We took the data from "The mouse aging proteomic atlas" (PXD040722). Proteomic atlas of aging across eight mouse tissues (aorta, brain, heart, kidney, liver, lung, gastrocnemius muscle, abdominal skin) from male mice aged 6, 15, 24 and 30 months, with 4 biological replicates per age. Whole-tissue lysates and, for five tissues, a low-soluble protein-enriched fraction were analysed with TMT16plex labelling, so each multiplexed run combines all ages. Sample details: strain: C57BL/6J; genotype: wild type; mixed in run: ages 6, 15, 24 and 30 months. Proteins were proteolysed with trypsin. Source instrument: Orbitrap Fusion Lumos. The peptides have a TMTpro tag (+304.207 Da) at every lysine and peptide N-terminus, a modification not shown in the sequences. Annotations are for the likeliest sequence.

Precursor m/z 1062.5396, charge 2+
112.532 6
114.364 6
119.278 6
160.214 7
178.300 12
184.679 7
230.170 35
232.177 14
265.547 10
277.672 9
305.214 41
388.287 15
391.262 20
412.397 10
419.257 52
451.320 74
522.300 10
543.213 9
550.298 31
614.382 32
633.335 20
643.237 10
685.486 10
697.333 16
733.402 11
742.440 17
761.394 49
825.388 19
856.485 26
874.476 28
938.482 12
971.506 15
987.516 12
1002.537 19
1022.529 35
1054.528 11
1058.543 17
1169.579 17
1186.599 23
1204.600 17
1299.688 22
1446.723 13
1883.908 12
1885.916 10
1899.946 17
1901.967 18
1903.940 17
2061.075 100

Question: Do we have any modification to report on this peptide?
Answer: Yes. Reportable: oxidation on M3.

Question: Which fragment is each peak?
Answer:
451.32 → y(1)
614.38 → y(2)
742.44 → y(3)
856.49 → y(4)
971.51 → y(5)
1058.54 → y(6)
1186.60 → y(7)
1299.69 → y(8)
419.26 → b(1)
550.30 → b(2)
697.33 → b(3)
825.39 → b(4)
938.48 → b(5)
1169.58 → y(7)-NH3
633.34 → b(3)-CH4SO
761.39 → b(4)-CH4SO
874.48 → b(5)-CH4SO
1002.54 → b(6)-CH4SO
1204.60 → b(8)-CH4SO
391.26 → a(1)
522.30 → a(2)
305.21 → tag ion

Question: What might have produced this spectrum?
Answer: NMM(ox)QIQSDNQYK
Estimated probability: 98%

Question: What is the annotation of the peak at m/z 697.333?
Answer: You are looking at b(3) at m/z 697.333, which corresponds to the first 3 residues (NMM), charge 1+.

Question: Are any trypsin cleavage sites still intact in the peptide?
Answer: No.